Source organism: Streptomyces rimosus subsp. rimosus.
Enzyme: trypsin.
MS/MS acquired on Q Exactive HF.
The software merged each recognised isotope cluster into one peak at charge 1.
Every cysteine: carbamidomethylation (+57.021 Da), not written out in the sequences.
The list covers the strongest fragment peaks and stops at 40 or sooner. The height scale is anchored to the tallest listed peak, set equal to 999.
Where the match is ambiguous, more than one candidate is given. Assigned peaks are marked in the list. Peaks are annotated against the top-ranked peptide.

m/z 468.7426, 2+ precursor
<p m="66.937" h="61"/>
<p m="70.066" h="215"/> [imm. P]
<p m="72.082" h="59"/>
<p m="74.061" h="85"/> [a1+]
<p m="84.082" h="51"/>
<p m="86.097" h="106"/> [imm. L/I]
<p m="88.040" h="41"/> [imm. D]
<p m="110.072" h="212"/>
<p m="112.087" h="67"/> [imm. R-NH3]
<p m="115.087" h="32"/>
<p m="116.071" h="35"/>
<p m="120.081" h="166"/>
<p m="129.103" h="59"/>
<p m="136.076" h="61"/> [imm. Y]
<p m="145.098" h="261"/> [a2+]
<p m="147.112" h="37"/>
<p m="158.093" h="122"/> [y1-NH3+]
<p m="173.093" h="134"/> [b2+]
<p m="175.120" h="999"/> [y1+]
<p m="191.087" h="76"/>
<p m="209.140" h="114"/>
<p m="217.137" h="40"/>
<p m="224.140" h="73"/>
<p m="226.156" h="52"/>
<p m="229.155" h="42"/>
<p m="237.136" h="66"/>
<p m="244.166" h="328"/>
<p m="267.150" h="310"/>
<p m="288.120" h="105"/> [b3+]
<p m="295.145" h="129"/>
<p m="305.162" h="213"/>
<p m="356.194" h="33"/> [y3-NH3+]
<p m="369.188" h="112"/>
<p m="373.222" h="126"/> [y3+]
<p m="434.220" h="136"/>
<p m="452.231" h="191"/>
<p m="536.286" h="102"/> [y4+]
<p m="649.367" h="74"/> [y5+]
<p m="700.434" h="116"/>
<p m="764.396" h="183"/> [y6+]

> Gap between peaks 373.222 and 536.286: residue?
The gap equals 163.064 and corresponds to tyrosine (Y), which has a residue mass of 163.063.

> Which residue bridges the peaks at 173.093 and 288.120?
The gap equals 115.027 and corresponds to aspartate (D), which has a residue mass of 115.027.

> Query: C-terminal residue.
That is arginine (R).

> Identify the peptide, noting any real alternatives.
TADLYPTR
Estimated probability: 0.99
Not ruled out: none

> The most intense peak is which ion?
The peak at m/z 175.120 is the ion y1+, which here means the last residue (R), charge 1+.